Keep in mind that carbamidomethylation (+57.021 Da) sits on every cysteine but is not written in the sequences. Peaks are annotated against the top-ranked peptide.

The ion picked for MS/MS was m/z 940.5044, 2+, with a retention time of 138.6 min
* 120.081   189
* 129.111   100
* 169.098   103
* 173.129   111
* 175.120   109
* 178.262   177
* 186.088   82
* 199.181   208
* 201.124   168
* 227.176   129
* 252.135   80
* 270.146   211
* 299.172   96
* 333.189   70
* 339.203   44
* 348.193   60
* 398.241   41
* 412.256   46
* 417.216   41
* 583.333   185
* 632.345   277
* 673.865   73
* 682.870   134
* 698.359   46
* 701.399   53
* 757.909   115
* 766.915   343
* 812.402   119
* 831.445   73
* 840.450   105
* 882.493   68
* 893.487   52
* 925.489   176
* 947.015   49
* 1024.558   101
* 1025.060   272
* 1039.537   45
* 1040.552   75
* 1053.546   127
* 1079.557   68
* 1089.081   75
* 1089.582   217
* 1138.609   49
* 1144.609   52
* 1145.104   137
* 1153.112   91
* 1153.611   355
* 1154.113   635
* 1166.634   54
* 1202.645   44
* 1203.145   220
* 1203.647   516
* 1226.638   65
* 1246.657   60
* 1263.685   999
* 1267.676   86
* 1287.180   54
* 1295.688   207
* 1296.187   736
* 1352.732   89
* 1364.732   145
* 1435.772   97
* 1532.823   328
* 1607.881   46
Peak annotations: y(1) +R (175.120) | y(3) +SA (333.189) | y(5) +HL (583.333) | y(6) +D (698.359) | y(7) +N (812.402) | y(8) +L (925.489) | y(9) +Q (1053.546) | y(10) +L (1166.634) | y(11) +P (1263.685) | y(11)^2 (632.345) | y(12) +T (1364.732) | y(12)^2 (682.870) | y(13) +A (1435.772) | y(14) +P (1532.823) | y(14)^2 (766.915) | y(15)^2 +F (840.450) | b(2) +SL (201.124) | b(3) +F (348.193) | y(11)-NH3 (1246.657) | y(12)-H2O^2 (673.865) | y(14)-H2O^2 (757.909) | y(15)-H2O^2 (831.445) | a(2) (173.129) | int PA (169.098) | int PAT-H2O (252.135) | int PAT (270.146) | int PLQ (339.203) | int FPAT (417.216) | immonium F (120.081)
Proposed peptides:
1. SLFPATPLQLNDHLSAR (confidence 0.99)
PTMs: none
Elemental formula: C84H134N24O25
Calculated mass: 1878.9952 Da
Precursor mass error: -0.5 ppm
Explained intensity: 47%
Backbone bonds with an ion: 13 of 16
Species: Rhizobium etli
Observed mass: 1878.994 Da
Residues whose order the peaks leave open: S1-L2, H13-L14, S15-A16

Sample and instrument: Species of origin: Rhizobium etli CFN 42. Experimental condition: strain: CFN42; material: free-living cells; setting: free-living culture; time: 6 h growth; medium: minimal medium with ammonium chloride and succinate. Digestion enzyme: trypsin. The instrument in this experiment was LTQ; ions were fragmented by HCD.